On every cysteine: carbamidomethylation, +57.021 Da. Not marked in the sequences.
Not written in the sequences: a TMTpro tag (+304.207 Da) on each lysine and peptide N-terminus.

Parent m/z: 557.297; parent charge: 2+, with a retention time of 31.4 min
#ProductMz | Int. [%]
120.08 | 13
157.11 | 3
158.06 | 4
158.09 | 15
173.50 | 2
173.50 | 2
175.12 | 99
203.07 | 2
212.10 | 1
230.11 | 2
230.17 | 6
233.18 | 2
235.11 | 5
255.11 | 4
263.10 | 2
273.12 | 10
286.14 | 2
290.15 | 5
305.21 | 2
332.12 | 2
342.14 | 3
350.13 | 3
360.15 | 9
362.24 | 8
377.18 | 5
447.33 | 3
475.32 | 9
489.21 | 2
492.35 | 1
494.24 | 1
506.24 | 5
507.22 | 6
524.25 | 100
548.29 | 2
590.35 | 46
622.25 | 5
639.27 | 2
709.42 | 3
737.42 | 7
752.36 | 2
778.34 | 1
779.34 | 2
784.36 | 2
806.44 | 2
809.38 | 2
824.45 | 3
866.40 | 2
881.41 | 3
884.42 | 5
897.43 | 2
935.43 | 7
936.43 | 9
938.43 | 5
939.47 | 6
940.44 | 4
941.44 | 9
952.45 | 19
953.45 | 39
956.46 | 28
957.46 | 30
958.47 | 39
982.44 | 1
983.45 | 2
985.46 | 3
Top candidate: GLDFSDR (99%)
Calculated mass: 1112.5787 Da; Share of listed intensity explained: 61%; Bond coverage: 6 of 6; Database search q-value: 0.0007; Protein's organism: Rattus norvegicus; Measured neutral mass: 1112.579 Da; Order not shown by the fragments: none
Peak labels: imm(F) 120.08; y1-18 157.11; y1-17 158.09; y1 175.12; internal SD 203.07; internal FS 235.11; internal DF 263.10; y2-17 273.12; y2 290.15; whole tag 305.21; internal DFS-18 332.12; internal DFS 350.13; y3-17 360.15; b1 362.24; y3 377.18; a2 447.33; b2 475.32; y4-18 506.24; y4-17 507.22; y4 524.25; parent-18^2 548.29; b3 590.35; y5-17 622.25; y5 639.27; a4 709.42; b4 737.42; y6 752.36; b5-18 806.44; b5 824.45; b6 939.47

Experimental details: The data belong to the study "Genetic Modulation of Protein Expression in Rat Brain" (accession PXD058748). The sample under study is from Rattus norvegicus. Cleaved with trypsin. MS2 spectra: HCD, acquired on Orbitrap Fusion.